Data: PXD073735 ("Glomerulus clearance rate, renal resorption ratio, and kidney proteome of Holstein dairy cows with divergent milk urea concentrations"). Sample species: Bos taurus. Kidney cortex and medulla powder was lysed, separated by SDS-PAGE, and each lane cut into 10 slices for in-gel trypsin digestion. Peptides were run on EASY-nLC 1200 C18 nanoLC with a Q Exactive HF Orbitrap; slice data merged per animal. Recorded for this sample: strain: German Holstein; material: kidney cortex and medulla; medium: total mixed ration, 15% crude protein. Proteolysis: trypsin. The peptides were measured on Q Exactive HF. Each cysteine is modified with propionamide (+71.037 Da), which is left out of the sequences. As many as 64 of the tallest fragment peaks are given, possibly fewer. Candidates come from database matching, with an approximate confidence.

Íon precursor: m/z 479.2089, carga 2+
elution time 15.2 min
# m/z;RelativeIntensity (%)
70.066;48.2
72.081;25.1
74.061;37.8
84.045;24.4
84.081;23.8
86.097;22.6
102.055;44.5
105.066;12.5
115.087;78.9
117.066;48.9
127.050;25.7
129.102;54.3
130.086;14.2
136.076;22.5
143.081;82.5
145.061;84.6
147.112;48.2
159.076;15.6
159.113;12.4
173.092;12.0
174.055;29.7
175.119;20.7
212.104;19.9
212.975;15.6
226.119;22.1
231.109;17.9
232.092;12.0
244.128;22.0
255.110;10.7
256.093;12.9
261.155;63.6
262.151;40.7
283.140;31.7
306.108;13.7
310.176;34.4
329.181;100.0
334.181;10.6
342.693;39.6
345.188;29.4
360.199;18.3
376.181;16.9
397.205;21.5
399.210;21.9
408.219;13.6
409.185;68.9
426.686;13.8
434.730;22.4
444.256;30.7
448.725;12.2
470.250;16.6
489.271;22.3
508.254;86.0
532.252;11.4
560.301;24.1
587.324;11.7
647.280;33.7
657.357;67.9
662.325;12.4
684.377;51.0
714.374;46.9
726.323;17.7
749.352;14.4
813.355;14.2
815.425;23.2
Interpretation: SGSW[Dioxidation]VM[Oxidation]SR, 0.90
Modifications: dioxidation on W4 and oxidation on M6
Chemical formula: C38H60N12O15S
Monoisotopic mass: 956.4022 Da
Bond coverage: 6 of 7
Matched peaks:
* 72.08 = imm V
* 117.07 = a2
* 127.05 = b2-H2O
* 145.06 = b2
* 175.12 = y1
* 232.09 = b3
* 262.15 = y2
* 345.19 = y3-CH4SO
* 409.19 = y3
* 426.69 = y7-H2O++
* 444.26 = y4-CH4SO
* 508.25 = y4
* 662.33 = y5-CH4SO
* 726.32 = y5
* 749.35 = y6-CH4SO
* 813.36 = y6